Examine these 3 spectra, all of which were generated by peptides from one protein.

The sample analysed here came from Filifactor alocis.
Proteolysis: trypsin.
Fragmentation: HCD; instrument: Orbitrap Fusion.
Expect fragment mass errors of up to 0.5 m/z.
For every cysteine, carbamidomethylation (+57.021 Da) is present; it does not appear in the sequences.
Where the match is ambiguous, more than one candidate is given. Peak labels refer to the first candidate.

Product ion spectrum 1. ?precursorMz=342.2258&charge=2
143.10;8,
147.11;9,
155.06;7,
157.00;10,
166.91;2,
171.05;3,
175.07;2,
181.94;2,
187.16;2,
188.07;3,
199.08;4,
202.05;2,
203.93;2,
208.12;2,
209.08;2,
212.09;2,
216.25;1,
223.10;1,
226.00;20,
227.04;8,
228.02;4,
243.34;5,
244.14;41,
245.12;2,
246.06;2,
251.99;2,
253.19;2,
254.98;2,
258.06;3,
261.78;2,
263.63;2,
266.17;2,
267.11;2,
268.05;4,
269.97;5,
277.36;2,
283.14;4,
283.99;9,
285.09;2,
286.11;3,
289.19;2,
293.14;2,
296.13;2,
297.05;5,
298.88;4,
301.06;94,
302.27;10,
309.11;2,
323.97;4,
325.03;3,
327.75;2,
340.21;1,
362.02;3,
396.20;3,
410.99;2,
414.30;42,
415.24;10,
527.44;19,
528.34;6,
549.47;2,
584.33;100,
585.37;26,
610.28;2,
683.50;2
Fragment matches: 147.11 -> y1, 244.14 -> y2, 301.06 -> y3, 414.30 -> y4, 527.44 -> y5, 584.33 -> y6, 157.00 -> b2, 226.00 -> y2-H2O, 283.14 -> y3-H2O, 415.24 -> y4 isotope, 528.34 -> y5 isotope, 585.37 -> y6 isotope
Top candidate: VGIIGPK - near certain, 99%

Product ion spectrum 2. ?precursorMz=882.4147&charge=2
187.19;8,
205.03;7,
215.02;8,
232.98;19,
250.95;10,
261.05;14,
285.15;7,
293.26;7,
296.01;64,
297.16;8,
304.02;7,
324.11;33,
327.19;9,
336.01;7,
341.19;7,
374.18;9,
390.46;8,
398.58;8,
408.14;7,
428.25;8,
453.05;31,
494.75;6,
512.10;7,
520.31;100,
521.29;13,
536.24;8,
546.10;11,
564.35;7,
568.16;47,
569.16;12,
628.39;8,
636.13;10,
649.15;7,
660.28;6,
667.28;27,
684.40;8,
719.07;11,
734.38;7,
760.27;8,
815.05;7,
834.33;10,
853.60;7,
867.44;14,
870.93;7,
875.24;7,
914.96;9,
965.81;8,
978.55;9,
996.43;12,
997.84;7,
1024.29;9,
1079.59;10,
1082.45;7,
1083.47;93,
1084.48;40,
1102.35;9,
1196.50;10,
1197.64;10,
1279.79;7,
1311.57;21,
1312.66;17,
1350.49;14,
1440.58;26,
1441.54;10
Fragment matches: 520.31 -> y4, 667.28 -> y5, 867.44 -> y7, 996.43 -> y8, 1083.47 -> y9, 1196.50 -> y10, 1311.57 -> y11, 1440.58 -> y12, 324.11 -> b2, 453.05 -> b3, 568.16 -> b4, 296.01 -> a2, 521.29 -> y4 isotope, 569.16 -> b4 isotope, 1084.48 -> y9 isotope, 1312.66 -> y11 isotope, 1441.54 -> y12 isotope
Top candidate: CYEDISESLFPYIK - near certain, 99%

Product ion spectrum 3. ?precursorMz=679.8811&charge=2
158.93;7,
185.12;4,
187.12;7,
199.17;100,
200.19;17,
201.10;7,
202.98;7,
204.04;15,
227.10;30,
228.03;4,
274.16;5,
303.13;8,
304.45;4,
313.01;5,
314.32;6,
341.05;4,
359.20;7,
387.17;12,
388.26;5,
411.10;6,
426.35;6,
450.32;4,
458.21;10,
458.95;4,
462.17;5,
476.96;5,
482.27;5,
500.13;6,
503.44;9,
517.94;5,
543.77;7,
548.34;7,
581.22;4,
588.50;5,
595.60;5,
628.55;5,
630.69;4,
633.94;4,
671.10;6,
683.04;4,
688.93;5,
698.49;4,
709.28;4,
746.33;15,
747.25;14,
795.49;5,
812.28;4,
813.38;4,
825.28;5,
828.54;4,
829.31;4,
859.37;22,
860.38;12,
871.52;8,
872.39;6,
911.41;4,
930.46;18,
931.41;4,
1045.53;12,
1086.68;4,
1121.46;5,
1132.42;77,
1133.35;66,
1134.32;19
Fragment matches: 204.04 -> y2, 303.13 -> y3, 503.44 -> y5, 746.33 -> y7, 859.37 -> y8, 930.46 -> y9, 1045.53 -> y10, 1132.42 -> y11, 227.10 -> b2, 500.13 -> b5, 187.12 -> y2-NH3, 411.10 -> b4-H2O, 482.27 -> b5-H2O, 709.28 -> b7-H2O, 199.17 -> a2, 860.38 -> y8 isotope, 931.41 -> y9 isotope, 1133.35 -> y11 isotope
Top candidate: LISDAINESLVGK - near certain, 99%

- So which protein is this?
  Heat-inducible transcription repressor HrcA (hrcA, D6GR85).

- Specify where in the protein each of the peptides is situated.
  LISDAINESLVGK (180-192), CYEDISESLFPYIK (193-206), VGIIGPK (316-322).

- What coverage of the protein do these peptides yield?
  Together they cover 34 out of 347 residues (10%).